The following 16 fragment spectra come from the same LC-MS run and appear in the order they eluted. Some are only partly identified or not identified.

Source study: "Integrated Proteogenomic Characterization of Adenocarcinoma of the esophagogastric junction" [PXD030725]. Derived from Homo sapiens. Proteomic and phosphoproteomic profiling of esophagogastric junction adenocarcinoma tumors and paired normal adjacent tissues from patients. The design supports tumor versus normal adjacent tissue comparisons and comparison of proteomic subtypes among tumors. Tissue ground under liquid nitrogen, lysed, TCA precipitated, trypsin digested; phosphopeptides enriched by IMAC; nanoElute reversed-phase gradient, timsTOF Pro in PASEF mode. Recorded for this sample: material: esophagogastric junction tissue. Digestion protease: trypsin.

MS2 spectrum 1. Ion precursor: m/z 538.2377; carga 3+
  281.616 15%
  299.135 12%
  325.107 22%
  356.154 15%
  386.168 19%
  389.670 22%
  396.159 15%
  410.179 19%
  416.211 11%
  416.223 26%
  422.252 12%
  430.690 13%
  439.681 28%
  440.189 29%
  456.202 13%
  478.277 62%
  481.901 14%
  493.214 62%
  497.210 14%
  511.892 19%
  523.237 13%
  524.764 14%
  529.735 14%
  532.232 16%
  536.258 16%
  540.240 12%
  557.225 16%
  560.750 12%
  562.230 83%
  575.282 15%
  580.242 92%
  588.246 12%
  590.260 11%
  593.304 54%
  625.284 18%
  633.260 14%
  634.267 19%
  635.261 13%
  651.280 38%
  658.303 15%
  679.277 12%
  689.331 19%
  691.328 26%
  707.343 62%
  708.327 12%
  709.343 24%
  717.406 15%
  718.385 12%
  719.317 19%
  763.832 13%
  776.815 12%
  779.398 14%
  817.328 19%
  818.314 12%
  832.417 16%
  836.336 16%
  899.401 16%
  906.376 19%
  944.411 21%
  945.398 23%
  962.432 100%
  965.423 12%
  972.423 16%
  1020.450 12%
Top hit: HSGPNSAD(-18.01)SANDGFVR
Confidence: outside chance, 25%
Close rivals: HSGPNSADS(-18.01)ANDGFVR (outside chance, 15%); something unlisted (uncertain, 60%)
Assignments (top candidate): 281.616 b6-H2O^2, 299.135 internal PNS, 356.154 internal SGPN, 478.277 y4, 493.214 b5, 532.232 p-H2O^3, 560.750 y11^2, 562.230 b6-H2O, 580.242 b6, 593.304 y5, 634.267 b7-NH3, 651.280 b7, 689.331 y6-H2O, 707.343 y6, 817.328 b9-H2O, 818.314 b9-NH3, 906.376 b10, 944.411 y9-H2O, 945.398 y9-NH3, 962.432 y9

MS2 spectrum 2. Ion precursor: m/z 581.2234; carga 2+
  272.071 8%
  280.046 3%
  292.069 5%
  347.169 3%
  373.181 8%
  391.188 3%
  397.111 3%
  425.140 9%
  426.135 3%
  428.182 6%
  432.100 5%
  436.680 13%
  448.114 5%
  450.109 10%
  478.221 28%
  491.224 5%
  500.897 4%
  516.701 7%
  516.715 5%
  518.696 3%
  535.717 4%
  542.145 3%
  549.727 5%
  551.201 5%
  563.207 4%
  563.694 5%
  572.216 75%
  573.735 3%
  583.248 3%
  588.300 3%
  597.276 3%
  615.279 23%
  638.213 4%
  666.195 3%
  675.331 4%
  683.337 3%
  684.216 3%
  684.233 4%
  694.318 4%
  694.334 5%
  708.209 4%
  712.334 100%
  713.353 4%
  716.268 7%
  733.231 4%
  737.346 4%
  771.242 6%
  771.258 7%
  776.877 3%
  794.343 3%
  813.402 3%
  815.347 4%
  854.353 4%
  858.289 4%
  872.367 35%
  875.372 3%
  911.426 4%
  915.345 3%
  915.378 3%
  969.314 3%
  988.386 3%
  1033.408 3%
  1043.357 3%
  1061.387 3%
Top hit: EC(+57.02)C(+57.02)PHSTDR
Confidence: secure, 99%
Close rivals: -
Assignments: 272.071 b2-H2O, 373.181 y3-H2O, 391.188 y3, 432.100 b3-H2O, 436.680 y7^2, 450.109 b3, 478.221 y4, 516.701 y8^2, 572.216 p-H2O^2, 597.276 y5-H2O, 615.279 y5, 666.195 b5-H2O, 684.216 b5, 694.334 y6-H2O, 712.334 y6, 771.258 b6, 854.353 y7-H2O, 872.367 y7, 969.314 b8-H2O

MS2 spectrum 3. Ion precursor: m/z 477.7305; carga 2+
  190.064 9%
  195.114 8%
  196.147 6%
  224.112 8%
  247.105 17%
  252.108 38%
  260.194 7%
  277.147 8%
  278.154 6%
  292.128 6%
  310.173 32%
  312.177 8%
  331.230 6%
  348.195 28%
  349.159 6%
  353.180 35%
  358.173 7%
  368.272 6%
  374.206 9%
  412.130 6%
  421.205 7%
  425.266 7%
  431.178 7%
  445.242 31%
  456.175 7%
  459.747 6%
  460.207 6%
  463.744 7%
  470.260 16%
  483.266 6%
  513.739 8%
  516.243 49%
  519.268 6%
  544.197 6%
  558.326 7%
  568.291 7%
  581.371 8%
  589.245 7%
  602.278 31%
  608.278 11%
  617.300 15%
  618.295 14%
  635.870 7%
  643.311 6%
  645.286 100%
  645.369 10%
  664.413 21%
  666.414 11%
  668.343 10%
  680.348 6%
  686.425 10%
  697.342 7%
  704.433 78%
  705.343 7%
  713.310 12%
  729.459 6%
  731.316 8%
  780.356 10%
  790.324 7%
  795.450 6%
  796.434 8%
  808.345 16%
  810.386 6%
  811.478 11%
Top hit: QIE(-18.01)YEYK
Confidence: favoured, 65%
Close rivals: something unlisted (outside chance, 35%)
Assignments: 310.173 y2, 353.180 b3, 421.205 y3-H2O, 456.175 internal YEY, 516.243 b4, 602.278 y4, 645.286 b5, 713.310 y5, 780.356 a6, 808.345 b6

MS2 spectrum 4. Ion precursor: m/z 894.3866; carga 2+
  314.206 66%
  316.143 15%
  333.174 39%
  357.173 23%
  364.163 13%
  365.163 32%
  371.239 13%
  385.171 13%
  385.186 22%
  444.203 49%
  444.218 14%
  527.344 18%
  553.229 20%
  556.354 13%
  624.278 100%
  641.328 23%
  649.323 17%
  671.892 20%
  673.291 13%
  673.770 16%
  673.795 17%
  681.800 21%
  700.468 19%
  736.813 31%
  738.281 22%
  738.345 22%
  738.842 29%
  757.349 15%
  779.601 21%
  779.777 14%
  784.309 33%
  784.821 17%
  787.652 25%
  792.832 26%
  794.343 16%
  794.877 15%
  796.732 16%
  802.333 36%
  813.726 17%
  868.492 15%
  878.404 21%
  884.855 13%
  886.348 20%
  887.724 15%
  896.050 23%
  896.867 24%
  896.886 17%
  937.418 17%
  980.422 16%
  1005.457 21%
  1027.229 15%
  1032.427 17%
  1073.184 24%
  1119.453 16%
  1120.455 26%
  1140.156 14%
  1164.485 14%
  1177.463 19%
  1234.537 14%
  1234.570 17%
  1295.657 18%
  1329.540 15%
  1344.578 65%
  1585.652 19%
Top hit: SVEQPQSFTC(+57.02)PYC(+57.02)GK
Confidence: secure, 99%
Close rivals: -
Assignments: 357.173 internal VEQ, 364.163 y3, 444.203 b4, 624.278 y5, 736.813 y12^2, 738.345 b7-H2O, 784.309 y6, 792.832 y13-NH3^2, 1032.427 y8, 1119.453 y9, 1164.485 b10, 1344.578 y11

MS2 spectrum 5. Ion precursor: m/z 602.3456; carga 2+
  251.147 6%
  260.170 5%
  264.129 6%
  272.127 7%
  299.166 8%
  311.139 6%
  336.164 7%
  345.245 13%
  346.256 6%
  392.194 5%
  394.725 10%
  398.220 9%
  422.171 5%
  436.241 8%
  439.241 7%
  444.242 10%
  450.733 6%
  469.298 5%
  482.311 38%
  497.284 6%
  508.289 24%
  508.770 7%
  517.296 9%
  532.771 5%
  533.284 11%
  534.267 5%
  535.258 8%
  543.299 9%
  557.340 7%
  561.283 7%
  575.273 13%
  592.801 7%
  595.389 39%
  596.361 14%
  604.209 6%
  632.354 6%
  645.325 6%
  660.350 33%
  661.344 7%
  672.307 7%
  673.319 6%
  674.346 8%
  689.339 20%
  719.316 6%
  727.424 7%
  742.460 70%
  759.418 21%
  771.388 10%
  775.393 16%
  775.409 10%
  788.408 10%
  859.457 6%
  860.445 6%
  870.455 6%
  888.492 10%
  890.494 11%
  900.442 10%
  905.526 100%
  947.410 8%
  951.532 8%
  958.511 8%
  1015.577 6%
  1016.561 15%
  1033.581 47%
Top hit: AVQYFLHVVK
Confidence: secure, 99%
Close rivals: -
Assignments: 299.166 b3, 311.139 internal YF, 345.245 y3, 398.220 internal FLH, 482.311 y4, 497.284 internal FLHV, 517.296 y8^2, 561.283 internal YFLH, 595.389 y5, 742.460 y6, 859.457 b7, 888.492 y7-NH3, 905.526 y7, 958.511 b8, 1016.561 y8-NH3, 1033.581 y8

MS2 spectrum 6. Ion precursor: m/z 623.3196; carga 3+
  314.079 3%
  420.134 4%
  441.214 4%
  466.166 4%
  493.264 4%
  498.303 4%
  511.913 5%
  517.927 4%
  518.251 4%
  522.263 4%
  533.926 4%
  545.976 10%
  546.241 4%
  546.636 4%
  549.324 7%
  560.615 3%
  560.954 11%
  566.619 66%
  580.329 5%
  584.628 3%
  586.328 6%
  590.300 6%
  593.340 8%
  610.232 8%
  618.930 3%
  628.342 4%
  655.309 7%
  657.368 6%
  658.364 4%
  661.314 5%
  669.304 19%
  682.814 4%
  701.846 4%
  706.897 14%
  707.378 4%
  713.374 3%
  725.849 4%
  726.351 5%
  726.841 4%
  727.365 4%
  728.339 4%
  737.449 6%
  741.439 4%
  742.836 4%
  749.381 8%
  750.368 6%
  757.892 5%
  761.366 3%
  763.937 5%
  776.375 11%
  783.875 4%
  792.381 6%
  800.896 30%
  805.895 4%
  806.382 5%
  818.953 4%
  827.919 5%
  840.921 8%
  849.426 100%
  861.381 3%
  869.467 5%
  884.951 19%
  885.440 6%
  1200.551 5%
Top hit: VAPSFRPEDELEHLTK
Confidence: probable, 90%
Close rivals: -
Assignments: 498.303 y4, 566.619 y14^3, 590.300 y15^3, 658.364 b6, 792.381 y13-NH3^2, 800.896 y13^2, 840.921 y14-NH3^2, 849.426 y14^2, 869.467 y7, 884.951 y15^2

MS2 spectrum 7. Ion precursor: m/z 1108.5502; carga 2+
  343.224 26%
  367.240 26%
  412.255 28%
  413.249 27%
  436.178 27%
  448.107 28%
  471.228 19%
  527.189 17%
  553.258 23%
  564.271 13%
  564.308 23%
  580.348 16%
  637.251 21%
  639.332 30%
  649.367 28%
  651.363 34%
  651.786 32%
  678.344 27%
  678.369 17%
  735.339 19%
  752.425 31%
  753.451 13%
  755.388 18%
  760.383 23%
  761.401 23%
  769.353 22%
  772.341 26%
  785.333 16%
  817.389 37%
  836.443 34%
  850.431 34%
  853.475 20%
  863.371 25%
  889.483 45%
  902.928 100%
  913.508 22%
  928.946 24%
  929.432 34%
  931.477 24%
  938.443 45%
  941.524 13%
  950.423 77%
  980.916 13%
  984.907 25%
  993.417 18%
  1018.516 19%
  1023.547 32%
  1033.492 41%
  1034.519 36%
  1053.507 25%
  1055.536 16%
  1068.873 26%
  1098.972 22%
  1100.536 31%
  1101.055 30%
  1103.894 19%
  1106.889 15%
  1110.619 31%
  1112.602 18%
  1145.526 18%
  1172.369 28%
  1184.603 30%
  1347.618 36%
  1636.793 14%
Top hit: LNLAPAATTSNEPSGNNPPTHL
Confidence: favoured, 80%
Close rivals: something unlisted (outside chance, 20%)
Assignments: 412.255 b4, 564.308 y5, 580.348 b6, 678.369 y6, 752.425 b8, 836.443 b9-NH3, 853.475 b9, 902.928 y18^2, 929.432 y19-H2O^2, 938.443 y19^2, 1033.492 y10, 1145.526 y11-NH3

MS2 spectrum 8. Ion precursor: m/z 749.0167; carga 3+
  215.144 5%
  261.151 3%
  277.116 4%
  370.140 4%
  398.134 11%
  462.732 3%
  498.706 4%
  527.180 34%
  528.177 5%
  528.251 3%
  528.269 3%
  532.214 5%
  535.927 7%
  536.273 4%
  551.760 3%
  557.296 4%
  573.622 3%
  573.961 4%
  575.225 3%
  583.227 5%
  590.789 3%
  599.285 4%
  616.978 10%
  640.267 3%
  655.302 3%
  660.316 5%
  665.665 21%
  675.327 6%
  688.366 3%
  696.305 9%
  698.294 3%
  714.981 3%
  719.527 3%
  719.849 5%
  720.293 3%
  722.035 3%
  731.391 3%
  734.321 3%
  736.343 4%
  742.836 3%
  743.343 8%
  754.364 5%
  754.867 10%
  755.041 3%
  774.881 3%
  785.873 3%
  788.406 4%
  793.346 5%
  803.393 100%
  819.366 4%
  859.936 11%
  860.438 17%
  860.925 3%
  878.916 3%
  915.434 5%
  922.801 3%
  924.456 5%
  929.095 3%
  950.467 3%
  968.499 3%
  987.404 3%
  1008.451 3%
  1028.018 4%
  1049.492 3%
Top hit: C(+47.98)VFELPAENDKPHDVEINK
Confidence: uncertain, 40%
Close rivals: something unlisted (uncertain, 60%)
Assignments: 261.151 y2, 277.116 internal FE, 370.140 a3, 398.134 b3, 527.180 b4, 640.267 b5, 655.302 internal PAENDK, 665.665 y17^3, 696.305 b12^2, 743.343 p-NH3^3, 754.867 y13^2, 803.393 y14^2, 859.936 y15^2, 860.438 y15^2 M+1, 924.456 y16^2

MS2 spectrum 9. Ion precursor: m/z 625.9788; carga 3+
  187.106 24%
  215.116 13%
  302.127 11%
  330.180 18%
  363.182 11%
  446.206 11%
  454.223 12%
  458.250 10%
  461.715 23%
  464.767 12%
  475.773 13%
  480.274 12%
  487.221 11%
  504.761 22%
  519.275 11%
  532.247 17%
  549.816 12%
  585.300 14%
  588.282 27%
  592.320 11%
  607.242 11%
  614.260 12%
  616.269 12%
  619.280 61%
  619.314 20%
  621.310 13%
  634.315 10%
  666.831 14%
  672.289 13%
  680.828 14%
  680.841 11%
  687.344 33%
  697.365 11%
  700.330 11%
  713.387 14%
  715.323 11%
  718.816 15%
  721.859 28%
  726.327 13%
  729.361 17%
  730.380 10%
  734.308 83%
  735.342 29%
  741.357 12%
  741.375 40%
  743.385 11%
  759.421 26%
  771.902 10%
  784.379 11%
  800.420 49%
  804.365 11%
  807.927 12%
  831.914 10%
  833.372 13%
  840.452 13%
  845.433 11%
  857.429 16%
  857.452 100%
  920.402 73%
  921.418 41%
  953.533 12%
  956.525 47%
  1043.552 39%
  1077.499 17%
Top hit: KLGC(+57.02)EVLGVSVDSQFTH
Confidence: secure, 99%
Close rivals: -
Assignments: 187.106 internal VS, 532.247 y4, 588.282 b5, 619.280 y5, 687.344 b6, 700.330 y13-H2O^2, 734.308 y6, 800.420 b7, 833.372 y7, 857.452 b8, 920.402 y8, 956.525 b9, 1043.552 b10

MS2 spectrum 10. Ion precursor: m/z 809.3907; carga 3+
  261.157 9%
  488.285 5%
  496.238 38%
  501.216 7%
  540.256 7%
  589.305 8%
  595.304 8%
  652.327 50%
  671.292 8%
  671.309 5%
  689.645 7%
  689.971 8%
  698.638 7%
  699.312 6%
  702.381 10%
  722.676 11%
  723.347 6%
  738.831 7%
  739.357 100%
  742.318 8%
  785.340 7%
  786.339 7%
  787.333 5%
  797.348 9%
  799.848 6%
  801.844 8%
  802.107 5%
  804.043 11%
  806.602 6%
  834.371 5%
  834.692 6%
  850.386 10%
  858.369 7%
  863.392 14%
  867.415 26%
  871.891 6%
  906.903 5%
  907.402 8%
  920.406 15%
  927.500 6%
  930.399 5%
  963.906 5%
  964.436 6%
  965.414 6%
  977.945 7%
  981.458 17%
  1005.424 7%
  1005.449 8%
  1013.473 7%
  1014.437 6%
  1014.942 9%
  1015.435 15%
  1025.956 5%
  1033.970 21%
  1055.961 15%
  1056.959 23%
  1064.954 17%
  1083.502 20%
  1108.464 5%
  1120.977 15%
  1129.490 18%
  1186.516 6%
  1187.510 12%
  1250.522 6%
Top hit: FLVNLDPSHC(+57.02)SNN(+0.98)GTVHLIC(+57.02)K
Confidence: uncertain, 55%
Close rivals: FLVNLDPSHC(+57.02)SN(+0.98)NGTVHLIC(+57.02)K (outside chance, 10%); something unlisted (outside chance, 35%)
Assignments (top candidate): 261.157 b2, 689.645 y18^3, 702.381 b6, 722.676 y19^3, 920.406 y16^2, 927.500 y8, 1033.970 y18^2, 1083.502 y19^2

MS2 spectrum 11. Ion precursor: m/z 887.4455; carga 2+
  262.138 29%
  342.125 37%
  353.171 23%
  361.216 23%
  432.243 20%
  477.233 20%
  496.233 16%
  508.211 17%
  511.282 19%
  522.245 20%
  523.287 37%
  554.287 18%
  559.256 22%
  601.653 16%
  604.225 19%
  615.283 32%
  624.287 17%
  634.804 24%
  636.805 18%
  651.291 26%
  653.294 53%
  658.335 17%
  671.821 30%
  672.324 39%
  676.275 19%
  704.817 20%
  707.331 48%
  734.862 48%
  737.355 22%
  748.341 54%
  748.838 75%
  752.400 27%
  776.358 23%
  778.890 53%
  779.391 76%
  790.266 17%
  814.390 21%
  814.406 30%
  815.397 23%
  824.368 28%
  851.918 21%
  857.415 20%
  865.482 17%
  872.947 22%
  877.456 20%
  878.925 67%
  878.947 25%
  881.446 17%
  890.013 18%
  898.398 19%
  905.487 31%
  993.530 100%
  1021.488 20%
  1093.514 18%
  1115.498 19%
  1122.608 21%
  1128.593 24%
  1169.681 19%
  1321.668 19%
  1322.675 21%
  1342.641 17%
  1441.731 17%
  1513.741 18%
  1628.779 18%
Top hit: no reliable match

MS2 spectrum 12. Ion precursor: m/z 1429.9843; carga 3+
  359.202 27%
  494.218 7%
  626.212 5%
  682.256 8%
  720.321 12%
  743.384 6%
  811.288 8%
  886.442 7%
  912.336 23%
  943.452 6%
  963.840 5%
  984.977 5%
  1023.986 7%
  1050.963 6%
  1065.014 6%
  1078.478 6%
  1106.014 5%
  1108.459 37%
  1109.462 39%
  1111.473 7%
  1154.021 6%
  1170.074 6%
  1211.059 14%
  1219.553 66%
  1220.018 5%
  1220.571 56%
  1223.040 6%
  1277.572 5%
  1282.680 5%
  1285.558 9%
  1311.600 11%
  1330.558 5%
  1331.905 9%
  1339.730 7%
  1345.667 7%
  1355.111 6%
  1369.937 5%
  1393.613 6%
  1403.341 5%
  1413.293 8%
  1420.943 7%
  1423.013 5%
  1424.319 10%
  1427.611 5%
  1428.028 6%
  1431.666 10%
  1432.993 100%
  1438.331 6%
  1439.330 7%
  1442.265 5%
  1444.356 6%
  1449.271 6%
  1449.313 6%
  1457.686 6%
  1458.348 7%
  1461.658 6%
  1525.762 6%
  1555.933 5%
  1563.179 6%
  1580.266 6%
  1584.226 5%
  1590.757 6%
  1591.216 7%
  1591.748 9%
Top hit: VEYTPYEEGLHSVDVTYDGSPVPSSPFQVPVTEGC(+47.98)DPSR
Confidence: uncertain, 40%
Close rivals: something unlisted (uncertain, 60%)
Assignments: 359.202 y3, 682.256 y6, 811.288 y7, 912.336 y8, 1023.986 y19^2, 1108.459 y10, 1109.462 y10 M+1, 1219.553 b22^2, 1285.558 y24^2, 1311.600 b24^2, 1355.111 b25^2, 1424.319 p-NH3^3, 1590.757 b29^2

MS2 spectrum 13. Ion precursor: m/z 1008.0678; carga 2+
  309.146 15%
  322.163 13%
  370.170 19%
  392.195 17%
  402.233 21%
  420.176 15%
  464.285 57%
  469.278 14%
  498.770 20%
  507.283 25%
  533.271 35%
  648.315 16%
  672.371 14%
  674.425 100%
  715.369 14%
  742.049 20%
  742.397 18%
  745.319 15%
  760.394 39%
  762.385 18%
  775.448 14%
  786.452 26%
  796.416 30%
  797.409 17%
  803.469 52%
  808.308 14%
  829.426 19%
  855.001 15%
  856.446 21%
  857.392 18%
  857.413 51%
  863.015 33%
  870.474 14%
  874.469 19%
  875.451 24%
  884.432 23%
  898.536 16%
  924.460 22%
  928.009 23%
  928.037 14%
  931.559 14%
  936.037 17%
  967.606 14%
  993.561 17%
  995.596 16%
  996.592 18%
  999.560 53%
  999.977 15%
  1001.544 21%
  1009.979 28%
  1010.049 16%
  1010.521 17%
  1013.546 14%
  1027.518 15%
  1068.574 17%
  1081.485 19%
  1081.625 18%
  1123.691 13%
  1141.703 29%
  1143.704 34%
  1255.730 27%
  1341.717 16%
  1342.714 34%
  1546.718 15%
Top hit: SGFQINLNPLKEPLGFIK
Confidence: probable, 90%
Close rivals: -
Assignments: 464.285 y4, 469.278 internal QINL, 533.271 b5, 674.425 y6, 742.397 b7-H2O, 760.394 b7, 786.452 y7-NH3, 796.416 b15-NH3^2, 803.469 y7, 856.446 b8-H2O, 857.413 b8-NH3, 931.559 y8, 936.037 y16^2, 999.560 p-NH3^2, 1123.691 y10-H2O, 1141.703 y10, 1255.730 y11, 1341.717 b12

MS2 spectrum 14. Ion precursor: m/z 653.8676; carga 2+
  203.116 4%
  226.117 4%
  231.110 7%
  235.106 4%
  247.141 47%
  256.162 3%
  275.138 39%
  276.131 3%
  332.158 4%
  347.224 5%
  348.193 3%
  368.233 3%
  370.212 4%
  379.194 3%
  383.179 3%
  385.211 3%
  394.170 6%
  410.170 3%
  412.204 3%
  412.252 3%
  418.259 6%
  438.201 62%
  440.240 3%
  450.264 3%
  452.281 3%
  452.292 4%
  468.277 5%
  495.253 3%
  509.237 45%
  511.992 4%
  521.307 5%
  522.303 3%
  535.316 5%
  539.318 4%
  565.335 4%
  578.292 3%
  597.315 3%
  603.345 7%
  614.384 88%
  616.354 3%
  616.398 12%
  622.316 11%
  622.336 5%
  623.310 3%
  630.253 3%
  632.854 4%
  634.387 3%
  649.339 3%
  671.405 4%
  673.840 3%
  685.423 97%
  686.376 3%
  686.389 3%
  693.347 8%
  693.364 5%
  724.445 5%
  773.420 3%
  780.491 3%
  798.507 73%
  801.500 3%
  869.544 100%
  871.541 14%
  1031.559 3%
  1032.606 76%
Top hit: (+26.02)-TFYALAPVATVK
Confidence: favoured, 80%
Close rivals: something unlisted (outside chance, 20%)
Assignments: 235.106 internal YA, 247.141 a2, 256.162 internal ALA, 275.138 b2, 347.224 y3, 348.193 internal YAL, 418.259 y4, 438.201 b3, 468.277 internal PVATV, 509.237 b4, 614.384 y6, 622.316 b5, 685.423 y7, 693.364 b6, 780.491 y8-H2O, 798.507 y8, 869.544 y9, 1032.606 y10

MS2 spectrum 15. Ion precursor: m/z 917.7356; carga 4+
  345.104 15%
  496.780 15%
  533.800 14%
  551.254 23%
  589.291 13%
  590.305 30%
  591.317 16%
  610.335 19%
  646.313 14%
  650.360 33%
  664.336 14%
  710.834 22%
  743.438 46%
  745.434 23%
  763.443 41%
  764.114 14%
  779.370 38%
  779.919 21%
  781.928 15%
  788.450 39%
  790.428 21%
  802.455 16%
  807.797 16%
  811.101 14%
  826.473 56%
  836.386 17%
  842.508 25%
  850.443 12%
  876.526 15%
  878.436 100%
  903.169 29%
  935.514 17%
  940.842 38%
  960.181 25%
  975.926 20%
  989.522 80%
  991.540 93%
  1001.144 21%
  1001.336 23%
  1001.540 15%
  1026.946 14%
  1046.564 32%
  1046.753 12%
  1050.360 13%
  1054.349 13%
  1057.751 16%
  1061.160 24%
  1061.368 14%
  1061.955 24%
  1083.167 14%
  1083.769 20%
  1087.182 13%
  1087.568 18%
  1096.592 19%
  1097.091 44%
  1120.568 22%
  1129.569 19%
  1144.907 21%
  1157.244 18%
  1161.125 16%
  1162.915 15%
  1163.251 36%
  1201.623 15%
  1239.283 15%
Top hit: TLAHGAVLLDLDQQTLPGVAHQVVEQMVISDQIK via the M+1 peak
Confidence: uncertain, 45%
Close rivals: TLAHGAVLLDLDQQ(+0.98)TLPGVAHQVVEQMVISDQIK (outside chance, 25%); TLAHGAVLLDLDQ(+0.98)QTLPGVAHQVVEQMVISDQIK (outside chance, 15%); something unlisted (outside chance, 15%)
Assignments (top candidate): 590.305 y5, 610.335 b12^2, 650.360 b7, 745.434 b8-H2O, 763.443 b8, 779.919 b15-H2O^2, 802.455 y7, 876.526 b9, 989.522 y18^2, 991.540 b10, 1087.568 y20-H2O^2, 1096.592 y20^2, 1097.091 y20^2 M+1

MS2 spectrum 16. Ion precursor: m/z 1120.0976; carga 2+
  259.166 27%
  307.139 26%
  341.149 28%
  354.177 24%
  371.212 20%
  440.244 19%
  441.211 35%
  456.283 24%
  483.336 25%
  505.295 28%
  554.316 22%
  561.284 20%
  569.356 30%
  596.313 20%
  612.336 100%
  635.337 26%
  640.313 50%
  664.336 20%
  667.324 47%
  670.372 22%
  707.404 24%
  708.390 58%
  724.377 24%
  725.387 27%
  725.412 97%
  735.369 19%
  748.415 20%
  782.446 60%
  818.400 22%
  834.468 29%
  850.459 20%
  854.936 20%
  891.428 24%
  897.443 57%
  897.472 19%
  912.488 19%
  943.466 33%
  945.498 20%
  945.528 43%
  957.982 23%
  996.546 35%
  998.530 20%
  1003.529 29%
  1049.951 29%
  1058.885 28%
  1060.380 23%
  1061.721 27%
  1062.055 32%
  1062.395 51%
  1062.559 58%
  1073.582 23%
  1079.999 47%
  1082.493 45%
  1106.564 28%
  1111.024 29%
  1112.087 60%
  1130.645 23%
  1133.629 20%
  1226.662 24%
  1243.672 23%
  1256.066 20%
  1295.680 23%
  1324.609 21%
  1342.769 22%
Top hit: LGQALELGYGLQVGTVWINAH
Confidence: uncertain, 50%
Close rivals: something unlisted (uncertain, 50%)
Assignments: 612.336 b6, 640.313 y5, 707.404 b7-H2O, 708.390 b7-NH3, 725.412 b7, 782.446 b8, 897.472 y8, 945.498 b9, 996.546 y9, 1106.564 y10-H2O, 1226.662 b12-NH3, 1243.672 b12